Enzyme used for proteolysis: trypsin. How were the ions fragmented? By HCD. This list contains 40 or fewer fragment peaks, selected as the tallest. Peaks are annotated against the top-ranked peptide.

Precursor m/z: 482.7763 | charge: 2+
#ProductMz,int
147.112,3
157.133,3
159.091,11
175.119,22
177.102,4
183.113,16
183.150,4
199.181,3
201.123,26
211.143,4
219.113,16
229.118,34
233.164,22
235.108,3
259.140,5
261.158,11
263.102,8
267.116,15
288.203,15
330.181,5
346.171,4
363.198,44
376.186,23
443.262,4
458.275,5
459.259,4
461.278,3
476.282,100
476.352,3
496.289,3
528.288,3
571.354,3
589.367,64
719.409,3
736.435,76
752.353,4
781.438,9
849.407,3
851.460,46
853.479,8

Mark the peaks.
  175.12 y1 +R
  363.20 y3 +ST
  476.28 y4 +L
  589.37 y5 +L
  736.44 y6 +F
  851.46 y7 +D
  229.12 b2 +LD
  376.19 b3 +F
  259.14 y2-NH3
  346.17 y3-NH3
  458.28 y4-H2O
  459.26 y4-NH3
  571.35 y5-H2O
  719.41 y6-NH3
  201.12 a2
  233.16 internal FL-CO
  235.11 internal DF-CO
  261.16 internal FL
  263.10 internal DF
  461.28 internal FLLS

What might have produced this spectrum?
LDFLLSTR
Certainty: 99%

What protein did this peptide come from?
CheW2 protein (cheW2, Q6MJF0, Bdellovibrio bacteriovorus), residues 347 to 354.

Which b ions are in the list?
b2 and b3.